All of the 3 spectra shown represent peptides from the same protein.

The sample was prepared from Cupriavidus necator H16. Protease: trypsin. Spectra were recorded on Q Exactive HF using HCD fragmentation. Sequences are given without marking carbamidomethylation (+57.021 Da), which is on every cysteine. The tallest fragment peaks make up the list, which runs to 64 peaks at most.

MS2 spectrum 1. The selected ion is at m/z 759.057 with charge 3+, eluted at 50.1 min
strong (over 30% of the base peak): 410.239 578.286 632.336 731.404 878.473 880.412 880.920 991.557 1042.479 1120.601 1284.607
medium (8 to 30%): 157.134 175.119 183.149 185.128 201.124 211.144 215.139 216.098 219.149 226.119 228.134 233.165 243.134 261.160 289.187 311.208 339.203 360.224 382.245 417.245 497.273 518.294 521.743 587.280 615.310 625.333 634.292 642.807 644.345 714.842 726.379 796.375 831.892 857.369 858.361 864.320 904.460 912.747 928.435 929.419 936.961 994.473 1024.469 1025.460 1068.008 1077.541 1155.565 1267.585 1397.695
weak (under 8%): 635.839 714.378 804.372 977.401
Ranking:
1) PGAIASQTSDNLELFVNTGAAAK 0.99
Peaks accounted for:
- 878.47: y9+
- 731.40: y8+
- 632.34: y7+
- 991.56: y10+
- 1042.48: b11+
- 1284.61: b13+
- 1120.60: y11+
- 410.24: b5+
- 928.44: b10+
- 518.29: y6+
- 185.13: int. AI
- 1155.57: b12+
- 417.25: y5+
- 339.20: b4+
- 226.12: b3+
- 157.13: int. AI-CO
- 625.33: b7+
- 1267.59: b13-NH3+
- 726.38: b8+
- 289.19: y3+
- 311.21: a4+
- 243.13: int. LE
- 1397.70: b14+
- 228.13: int. NL
- 233.17: int. LF-CO
- 261.16: int. LF
- 1025.46: b11-NH3+
- 1024.47: b11-H2O+
- 360.22: y4+
- 615.31: y7-NH3+
- 215.14: int. LE-CO
- 216.10: int. SQ
- 497.27: b6+
- 382.25: a5+
- 201.12: y2-NH3+
- 714.38: y8-NH3+

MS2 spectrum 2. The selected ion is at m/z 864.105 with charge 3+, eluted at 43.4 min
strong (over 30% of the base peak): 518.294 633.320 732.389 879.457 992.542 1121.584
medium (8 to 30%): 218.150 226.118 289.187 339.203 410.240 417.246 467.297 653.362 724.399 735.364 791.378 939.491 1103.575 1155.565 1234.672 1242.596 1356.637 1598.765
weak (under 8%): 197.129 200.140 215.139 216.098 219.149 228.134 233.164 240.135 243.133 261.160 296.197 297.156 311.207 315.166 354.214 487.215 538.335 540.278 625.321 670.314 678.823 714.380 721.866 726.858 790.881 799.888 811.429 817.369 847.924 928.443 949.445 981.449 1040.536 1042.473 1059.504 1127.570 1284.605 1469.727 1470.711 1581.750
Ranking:
1) GEKPGAIASQTSDNLELFVN(+0.98)TGAAAK 0.99
Peaks accounted for:
- 633.32: y7+
- 879.46: y9+
- 732.39: y8+
- 992.54: y10+
- 518.29: y6+
- 1121.58: y11+
- 417.25: y5+
- 653.36: b7+
- 735.36: b15++
- 724.40: b8+
- 289.19: y3+
- 1356.64: b14+
- 1242.60: b13+
- 226.12: b5-H2O++
- 939.49: b10+
- 791.38: b16-NH3++
- 1234.67: y12+
- 1103.58: y11-H2O+
- 1598.77: b16+
- 410.24: int. PGAIA
- 218.15: y2+
- 339.20: int. PGAI
- 243.13: int. LE
- 540.28: b6+
- 1040.54: b11+
- 726.86: b15-NH3++
- 678.82: b14++
- 216.10: int. SQ
- 799.89: b16++
- 1469.73: b15+
- 215.14: int. LE-CO
- 261.16: int. LF
- 354.21: int. KPGA
- 1581.75: b16-NH3+
- 790.88: b16-H2O++
- 811.43: b9+
- 233.16: int. LF-CO
- 1127.57: b12+
- 200.14: y2-H2O+
- 297.16: b3-H2O+
- 315.17: b3+
- 714.38: y8-H2O+
- 670.31: b14-NH3++
- 228.13: int. NL

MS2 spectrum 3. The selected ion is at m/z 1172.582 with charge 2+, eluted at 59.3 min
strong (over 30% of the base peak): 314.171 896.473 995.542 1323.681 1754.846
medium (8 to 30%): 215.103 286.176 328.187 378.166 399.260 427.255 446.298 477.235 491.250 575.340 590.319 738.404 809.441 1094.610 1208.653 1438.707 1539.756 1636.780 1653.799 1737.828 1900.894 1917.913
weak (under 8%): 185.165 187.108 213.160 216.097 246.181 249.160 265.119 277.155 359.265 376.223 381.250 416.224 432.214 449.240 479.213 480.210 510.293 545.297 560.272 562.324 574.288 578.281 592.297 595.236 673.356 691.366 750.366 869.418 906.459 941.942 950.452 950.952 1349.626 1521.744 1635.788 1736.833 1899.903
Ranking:
1) VDVIYTNTDN(+0.98)NVVSAYESLVK 0.95
2) VDVIYTNTDNN(+0.98)VVSAYESLVK 0.05
Localization is not certain.
Peaks accounted for for the first candidate:
- 314.17: b3+
- 896.47: y8+
- 1754.85: y16+
- 1323.68: y12+
- 995.54: y9+
- 1438.71: y13+
- 1653.80: y15+
- 1917.91: y17+
- 1208.65: y11+
- 427.26: b4+
- 1539.76: y14+
- 738.40: y6+
- 215.10: b2+
- 1094.61: y10+
- 399.26: a4+
- 491.25: int. DVIY
- 446.30: y4+
- 328.19: int. DVI
- 575.34: y5+
- 809.44: y7+
- 1737.83: y16-NH3+
- 1636.78: y15-NH3+
- 1900.89: y17-NH3+
- 590.32: b5+
- 286.18: a3+
- 246.18: y2+
- 277.16: int. IY
- 562.32: a5+
- 185.17: int. VI-CO
- 1736.83: y16-H2O+
- 213.16: int. VI
- 673.36: b6-H2O+
- 249.16: int. IY-CO
- 265.12: int. YT
- 1899.90: y17-H2O+
- 950.95: y17-NH3++
- 1635.79: y15-H2O+
- 691.37: b6+
- 216.10: int. TN
- 359.27: y3+
- 480.21: int. YTNT
- 1521.74: y14-H2O+
- 187.11: a2+
- 869.42: y16-NH3++
- 950.45: y17-H2O++
- 1349.63: b12+
- 376.22: int. VIY
- 906.46: b8+

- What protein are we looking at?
  ABC transporter substrate-binding protein (H16_A1399, Q0KBT6).

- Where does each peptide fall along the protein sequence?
  VDVIYTNTDNNVVSAYESLVK (216-236), GEKPGAIASQTSDNLELFVNTGAAAK (282-307), PGAIASQTSDNLELFVNTGAAAK (285-307).

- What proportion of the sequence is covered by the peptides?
  Residues covered: 47; residues in the protein: 325; coverage: 14%.